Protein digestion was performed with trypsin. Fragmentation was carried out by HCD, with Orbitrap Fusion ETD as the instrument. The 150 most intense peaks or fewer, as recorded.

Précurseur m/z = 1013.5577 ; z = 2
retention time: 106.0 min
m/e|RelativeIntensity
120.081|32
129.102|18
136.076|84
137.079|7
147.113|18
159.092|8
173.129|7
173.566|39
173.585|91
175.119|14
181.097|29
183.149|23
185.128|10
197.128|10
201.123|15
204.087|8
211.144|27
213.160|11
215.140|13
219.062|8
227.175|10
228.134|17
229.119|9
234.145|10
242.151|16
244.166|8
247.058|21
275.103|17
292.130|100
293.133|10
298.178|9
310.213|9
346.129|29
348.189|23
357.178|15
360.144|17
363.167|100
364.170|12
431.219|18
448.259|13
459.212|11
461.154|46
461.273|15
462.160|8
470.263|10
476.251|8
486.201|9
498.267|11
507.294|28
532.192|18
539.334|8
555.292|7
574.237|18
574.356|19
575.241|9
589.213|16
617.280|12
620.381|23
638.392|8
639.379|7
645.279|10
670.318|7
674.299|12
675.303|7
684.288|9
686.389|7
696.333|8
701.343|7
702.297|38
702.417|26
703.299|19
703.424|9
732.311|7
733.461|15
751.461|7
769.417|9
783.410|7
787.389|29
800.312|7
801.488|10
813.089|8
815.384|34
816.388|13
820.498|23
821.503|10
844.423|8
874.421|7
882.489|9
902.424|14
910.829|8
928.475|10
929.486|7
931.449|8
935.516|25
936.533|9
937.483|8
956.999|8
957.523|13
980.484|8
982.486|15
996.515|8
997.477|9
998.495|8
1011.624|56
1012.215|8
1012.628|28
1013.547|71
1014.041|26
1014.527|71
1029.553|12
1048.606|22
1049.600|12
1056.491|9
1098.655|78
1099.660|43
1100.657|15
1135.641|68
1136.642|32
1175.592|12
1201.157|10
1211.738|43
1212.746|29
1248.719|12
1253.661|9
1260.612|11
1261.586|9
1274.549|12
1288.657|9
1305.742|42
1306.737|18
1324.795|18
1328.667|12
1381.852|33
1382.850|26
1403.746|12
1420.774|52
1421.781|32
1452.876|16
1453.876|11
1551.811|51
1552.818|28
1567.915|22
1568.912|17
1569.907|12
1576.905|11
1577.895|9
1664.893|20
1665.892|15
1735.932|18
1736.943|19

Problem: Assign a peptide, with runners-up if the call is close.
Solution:
1) IPC[Methylthio]VDAGLISPLVQLLNSK: 99%

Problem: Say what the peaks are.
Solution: {"1098.66": "y10", "1011.62": "y9", "461.15": "internal PC[Methylthio]VD", "1211.74": "y11", "1099.66": "y10 iso1", "702.30": "b7", "815.38": "b8", "1381.85": "y13", "1212.75": "y11 iso1", "346.13": "internal PC[Methylthio]V", "787.39": "a8", "1012.63": "y9 iso1", "211.14": "b2", "702.42": "y6", "1382.85": "y13 iso1", "348.19": "y3", "183.15": "a2", "1567.92": "y15", "703.30": "b7 iso1", "574.36": "y5", "532.19": "internal PC[Methylthio]VDA", "147.11": "y1", "431.22": "a4", "574.24": "b5", "129.10": "y1-H2O", "1568.91": "y15 iso1", "360.14": "b3", "1452.88": "y14", "589.21": "internal PC[Methylthio]VDAG", "242.15": "internal AGL", "357.18": "internal DAGL", "461.27": "y4", "1100.66": "y10 iso2", "816.39": "b8 iso1", "617.28": "a6", "674.30": "a7", "1569.91": "y15 iso2", "459.21": "b4", "1453.88": "y14 iso1", "928.48": "b9", "645.28": "b6", "234.15": "y2", "801.49": "y7", "997.48": "b10-H2O", "703.42": "y6 iso1", "298.18": "internal ISP", "684.29": "b7-H2O", "310.21": "internal PLV", "575.24": "b5 iso1", "462.16": "internal PC[Methylthio]VD iso1", "929.49": "b9 iso1", "675.30": "a7 iso1"}

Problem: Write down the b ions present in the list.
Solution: b2, b3, b4, b5, b6, b7, b8 and b9.

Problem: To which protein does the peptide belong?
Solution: Rap1 GTPase-GDP dissociation stimulator 1 (Rap1gds1, E9Q912), residues 83 to 101 (shared; other genes: 1).

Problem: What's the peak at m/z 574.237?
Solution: m/z 574.237 is identified as b5, representing the first 5 residues (IPCVD), charge 1+.